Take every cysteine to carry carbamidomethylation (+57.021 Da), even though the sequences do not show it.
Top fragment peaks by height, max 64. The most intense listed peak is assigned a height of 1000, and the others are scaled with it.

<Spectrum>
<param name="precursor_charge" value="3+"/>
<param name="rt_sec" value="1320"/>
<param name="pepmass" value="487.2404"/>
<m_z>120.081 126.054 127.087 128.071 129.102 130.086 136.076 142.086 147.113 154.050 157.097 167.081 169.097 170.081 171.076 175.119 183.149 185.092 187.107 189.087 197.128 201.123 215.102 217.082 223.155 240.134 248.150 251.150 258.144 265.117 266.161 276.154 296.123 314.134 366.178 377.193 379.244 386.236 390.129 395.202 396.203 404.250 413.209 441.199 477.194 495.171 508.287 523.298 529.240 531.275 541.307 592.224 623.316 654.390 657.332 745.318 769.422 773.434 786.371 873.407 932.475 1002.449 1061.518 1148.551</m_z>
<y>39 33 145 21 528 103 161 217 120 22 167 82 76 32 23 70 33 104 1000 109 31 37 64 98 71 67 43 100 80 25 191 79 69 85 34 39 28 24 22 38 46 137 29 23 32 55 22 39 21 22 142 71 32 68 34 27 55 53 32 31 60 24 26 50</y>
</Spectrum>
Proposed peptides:
1. DVPSEYDIHKEK, 99%
Monoisotopic mass: 1458.6991 Da
Matched intensity: 78%
Source protein: serine-type D-Ala-D-Ala carboxypeptidase (dacC, B4ET08)
Protein positions: 197-208
Species: Proteus mirabilis
Precursor neutral mass: 1458.699 Da
Matched peaks:
187.11 → a2
129.10 → y1-H2O
266.16 → internal-HK
157.10 → internal-PS-CO
136.08 → immonium Y
541.31 → y4
404.25 → y3
147.11 → y1
189.09 → internal-SE-CO
185.09 → internal-PS
130.09 → y1-NH3
251.15 → internal-IH
217.08 → internal-SE
314.13 → internal-PSE
167.08 → internal-PS-H2O
258.14 → y2-H2O
276.15 → y2
592.22 → internal-PSEYD
223.16 → internal-IH-CO
296.12 → internal-PSE-H2O
654.39 → y5
215.10 → b2
932.48 → y7
495.17 → internal-SEYD
769.42 → y6
1148.55 → y9
523.30 → y4-H2O
377.19 → internal-HKE-H2O
395.20 → internal-HKE
366.18 → internal-DIH
477.19 → internal-PSEY
623.32 → y10++
197.13 → internal-VP
379.24 → internal-IHK
1061.52 → y8
386.24 → y3-H2O
508.29 → internal-IHKE
531.28 → y8++
529.24 → internal-YDIH

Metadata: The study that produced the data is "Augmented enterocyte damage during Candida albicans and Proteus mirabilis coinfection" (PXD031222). The study covers Candida albicans and Proteus mirabilis HI4320. Sample details: strain: HI4320; medium: KBM cell culture medium; treatment: none (unconditioned medium); time: 5 h. Digested with trypsin. Mass spectrometer: Q Exactive HF.